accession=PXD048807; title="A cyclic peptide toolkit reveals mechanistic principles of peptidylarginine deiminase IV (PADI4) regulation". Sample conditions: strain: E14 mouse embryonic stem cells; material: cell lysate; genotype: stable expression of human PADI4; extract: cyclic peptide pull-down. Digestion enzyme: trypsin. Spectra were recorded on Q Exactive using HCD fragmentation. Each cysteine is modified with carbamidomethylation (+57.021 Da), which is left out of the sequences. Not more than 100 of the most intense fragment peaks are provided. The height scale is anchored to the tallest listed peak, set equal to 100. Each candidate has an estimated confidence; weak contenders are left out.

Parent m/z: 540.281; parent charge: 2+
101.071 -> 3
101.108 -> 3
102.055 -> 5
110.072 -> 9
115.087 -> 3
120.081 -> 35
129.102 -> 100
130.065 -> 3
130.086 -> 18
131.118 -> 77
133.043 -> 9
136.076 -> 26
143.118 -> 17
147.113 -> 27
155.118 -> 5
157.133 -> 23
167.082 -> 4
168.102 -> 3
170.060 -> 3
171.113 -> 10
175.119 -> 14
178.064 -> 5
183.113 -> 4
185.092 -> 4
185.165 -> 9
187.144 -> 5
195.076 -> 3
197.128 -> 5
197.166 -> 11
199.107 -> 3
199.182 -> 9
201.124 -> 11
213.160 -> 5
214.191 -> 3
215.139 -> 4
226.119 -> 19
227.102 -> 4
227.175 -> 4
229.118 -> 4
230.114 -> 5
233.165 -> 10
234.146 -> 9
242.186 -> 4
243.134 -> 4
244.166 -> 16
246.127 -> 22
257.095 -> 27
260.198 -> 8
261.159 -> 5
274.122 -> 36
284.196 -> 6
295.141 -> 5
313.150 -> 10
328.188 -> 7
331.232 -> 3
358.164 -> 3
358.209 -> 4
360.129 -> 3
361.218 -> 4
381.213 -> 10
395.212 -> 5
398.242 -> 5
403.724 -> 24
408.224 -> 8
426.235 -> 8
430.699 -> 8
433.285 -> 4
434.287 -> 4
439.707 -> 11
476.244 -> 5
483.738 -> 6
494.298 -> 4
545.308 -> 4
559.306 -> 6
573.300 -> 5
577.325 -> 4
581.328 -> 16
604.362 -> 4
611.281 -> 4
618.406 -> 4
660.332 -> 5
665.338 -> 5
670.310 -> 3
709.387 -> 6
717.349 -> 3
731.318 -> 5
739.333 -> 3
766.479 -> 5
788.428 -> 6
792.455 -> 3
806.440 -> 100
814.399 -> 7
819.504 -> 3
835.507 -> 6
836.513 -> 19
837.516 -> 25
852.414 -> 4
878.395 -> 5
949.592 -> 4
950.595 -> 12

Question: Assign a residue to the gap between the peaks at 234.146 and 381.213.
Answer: The residue mass of phenylalanine (F) is 147.068, which matches the gap of 147.067.

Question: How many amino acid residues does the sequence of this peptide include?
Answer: 9 residues.

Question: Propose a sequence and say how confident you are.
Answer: LCPQSLFSK [secure]

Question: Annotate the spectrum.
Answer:
- 147.113: y1
- 234.146: y2
- 381.213: y3
- 494.298: y4
- 581.328: y5
- 709.387: y6
- 806.440: y7
- 403.724: y7++
- 483.738: y8++
- 274.122: b2
- 129.102: y1-H2O
- 130.086: y1-NH3
- 788.428: y7-H2O
- 395.212: y7-NH3++
- 246.127: a2
- 295.141: int PQS-H2O
- 313.150: int PQS
- 426.235: int PQSL
- 573.300: int PQSLF
- 660.332: int PQSLFS
- 101.071: Q immonium
- 101.108: K immonium
- 120.081: F immonium
- 133.043: C(cam) immonium